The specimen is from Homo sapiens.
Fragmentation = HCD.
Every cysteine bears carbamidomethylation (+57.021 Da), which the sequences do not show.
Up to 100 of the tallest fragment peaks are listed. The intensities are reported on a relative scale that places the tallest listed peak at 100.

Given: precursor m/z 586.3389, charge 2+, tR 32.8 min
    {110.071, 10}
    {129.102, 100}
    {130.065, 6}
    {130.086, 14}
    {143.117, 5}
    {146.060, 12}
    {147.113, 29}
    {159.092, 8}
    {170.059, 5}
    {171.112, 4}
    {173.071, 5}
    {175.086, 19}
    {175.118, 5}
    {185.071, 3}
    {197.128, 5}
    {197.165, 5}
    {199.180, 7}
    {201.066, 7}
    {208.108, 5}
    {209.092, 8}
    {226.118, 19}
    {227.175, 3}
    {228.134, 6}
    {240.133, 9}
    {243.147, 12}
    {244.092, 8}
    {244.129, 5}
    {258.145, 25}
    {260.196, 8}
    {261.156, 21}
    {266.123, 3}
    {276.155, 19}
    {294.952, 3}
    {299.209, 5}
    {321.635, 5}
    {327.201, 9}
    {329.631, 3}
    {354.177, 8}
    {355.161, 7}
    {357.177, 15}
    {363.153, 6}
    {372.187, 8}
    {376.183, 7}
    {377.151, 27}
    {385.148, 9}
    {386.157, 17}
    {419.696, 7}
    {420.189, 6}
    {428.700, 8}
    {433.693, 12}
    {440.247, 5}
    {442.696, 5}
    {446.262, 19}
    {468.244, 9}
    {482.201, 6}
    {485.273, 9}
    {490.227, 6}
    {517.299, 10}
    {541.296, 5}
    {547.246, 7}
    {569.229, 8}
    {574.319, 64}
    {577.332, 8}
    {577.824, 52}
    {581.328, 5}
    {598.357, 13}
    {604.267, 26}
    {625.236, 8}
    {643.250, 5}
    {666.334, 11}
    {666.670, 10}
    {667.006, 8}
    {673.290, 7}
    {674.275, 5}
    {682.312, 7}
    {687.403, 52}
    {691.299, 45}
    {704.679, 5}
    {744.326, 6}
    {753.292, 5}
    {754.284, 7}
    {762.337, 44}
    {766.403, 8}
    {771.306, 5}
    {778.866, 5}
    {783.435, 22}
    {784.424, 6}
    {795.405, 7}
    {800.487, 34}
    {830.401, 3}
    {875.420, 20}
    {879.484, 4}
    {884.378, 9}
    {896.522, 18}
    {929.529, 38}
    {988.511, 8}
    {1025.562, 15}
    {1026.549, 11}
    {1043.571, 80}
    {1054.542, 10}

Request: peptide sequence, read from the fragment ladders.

Given a precursor m/z of 586.3389 and a charge of 2+, the neutral mass equals 1170.663 Da.

From a start of water plus a proton (19.018), the y ions read from the C-terminal end:
y1 147.113: +128.095 = K
y2 276.155: +129.042 = E
y4 446.262: +170.107 = tentatively A + V, or G + L/I, order unknown
y5 517.299: +71.037 = A
y6 574.319: +57.020 = G
y7 687.403: +113.084 = L/I
y8 800.487: +113.084 = L/I
y9 929.529: +129.042 = E
y10 1043.571: +114.042 = N
How far from the last y ion to MH+? 128.10 = K

Here is the b series, read from the N-terminus and starting from a proton (1.007):
b2 243.147: +242.140 = tentatively E + L/I, or K + N, order unknown
b3 372.187: +129.040 = E
b4 485.273: +113.086 = L/I
b5 598.357: +113.084 = L/I
b? 783.435: +185.078 = tentatively A + N, or G + Q, order unknown
b? 896.522: +113.087 = L/I
b? 1025.562: +129.040 = E
Step from the last b ion to MH+ less water: 128.10 = K

The complement of y 446.262 lies 57.02 from b 783.435: G

Match = KNELLGAGIEK, mass (calc.) = 1170.661 Da. Note that the steps do not separate L from I.

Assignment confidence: firm, 99%
Assignments:
129.102	y1-H2O
130.086	y1-NH3
143.117	int(LG-CO)
147.113	y1
171.112	int(LG)
199.180	int(LL-CO)
226.118	b2-NH3
227.175	int(LL)
243.147	b2
244.092	int(NE)
258.145	y2-H2O
276.155	y2
354.177	b3-H2O
355.161	b3-NH3
357.177	int(NEL)
372.187	b3
440.247	b9-NH3++
446.262	y4
468.244	b4-NH3
485.273	b4
517.299	y5
574.319	y6
577.332	p-H2O++
577.824	p-NH3++
581.328	b5-NH3
598.357	b5
687.403	y7
766.403	b8-NH3
783.435	b8
800.487	y8
879.484	b9-NH3
896.522	b9
929.529	y9
1025.562	b10
1026.549	y10-NH3
1043.571	y10